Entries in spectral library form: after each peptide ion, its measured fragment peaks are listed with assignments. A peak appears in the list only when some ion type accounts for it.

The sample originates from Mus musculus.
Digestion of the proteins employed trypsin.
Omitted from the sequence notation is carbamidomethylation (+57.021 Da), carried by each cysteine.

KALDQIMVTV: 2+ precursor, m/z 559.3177
101.071 6 immonium Q
104.053 32 immonium M
118.086 26 y1
183.112 5 b2-NH3
200.140 4 b2
201.123 36 y2-H2O
219.134 100 y2
231.116 4 int(MV)
244.093 6 int(DQ)
300.156 4 int(ALD)
300.191 4 y3-H2O
313.224 5 b3
357.175 14 int(LDQ)
400.722 5 b7++
428.254 7 b4
470.260 6 int(LDQI)
488.220 6 int(DQIM)
500.780 4 b9++
539.281 5 b5-NH3
556.309 22 b5
641.399 8 a6
652.367 5 b6-NH3
669.392 60 b6
772.438 7 a7
782.427 6 b7-H2O
783.411 5 b7-NH3
800.432 51 b7
881.491 4 b8-H2O
882.474 3 b8-NH3
899.505 34 b8
982.535 6 b9-H2O
1000.546 7 b9
Certainty: 99%

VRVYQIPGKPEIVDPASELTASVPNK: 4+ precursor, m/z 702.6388
101.071 7 immonium Q
102.055 16 immonium E
120.081 29 b2-NH3++
129.102 27 y1-H2O
130.086 7 y1-NH3
136.076 21 immonium Y
141.102 7 int(PA-CO)
147.113 13 y1
169.097 15 int(PA)
173.092 7 int(TA)
187.144 8 int(LT-CO)
212.103 15 int(PN)
215.139 9 int(LT)
217.081 10 int(SE)
227.102 12 int(PE)
261.155 10 y2
283.176 7 int(PGK)
341.183 12 y3-NH3
358.208 100 y3
457.279 12 y4
544.309 21 y5
554.281 14 int(PEIVD)
615.347 28 y6
622.357 8 int(PGKPEI)
646.367 21 b5
716.394 51 y7
731.459 15 a6
740.437 8 b13++
759.452 68 b6
797.951 97 b14++
829.480 14 y8
881.994 13 b16++
913.533 9 b8
916.509 17 b17-H2O++
925.509 7 b17++
981.026 7 b18-H2O++
990.033 20 b18++
1041.621 18 b9
1045.554 11 y10
Certainty: 99%

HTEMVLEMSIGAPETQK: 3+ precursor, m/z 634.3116
101.071 5 immonium Q
102.055 17 immonium E
104.053 26 immonium M
110.072 15 immonium H
129.102 20 y1-H2O
130.086 8 y1-NH3
147.113 15 y1
173.128 17 int(SI-CO)
199.108 6 int(PE-CO)
201.123 8 int(SI)
226.118 6 int(GAP)
227.102 9 int(PE)
239.114 8 b2
243.134 7 int(LE)
258.144 10 y2-NH3
275.171 6 y2
301.661 6 y5++
328.151 7 int(PET)
356.176 6 b6++
376.219 19 y3
389.183 7 int(MSIG)
420.700 7 b7++
456.208 11 int(PETQ)
499.195 12 b4
570.270 8 a5
584.304 10 y5-H2O
598.264 51 b5
602.313 72 y5
656.330 6 y6-NH3
673.352 16 y6
693.334 6 b6-H2O
711.349 41 b6
730.372 100 y7
822.377 8 b7-H2O
840.391 62 b7
843.457 19 y8
930.490 19 y9
971.431 11 b8
1040.452 29 b9-H2O
1058.457 12 b9
1061.525 6 y10
Certainty: 99%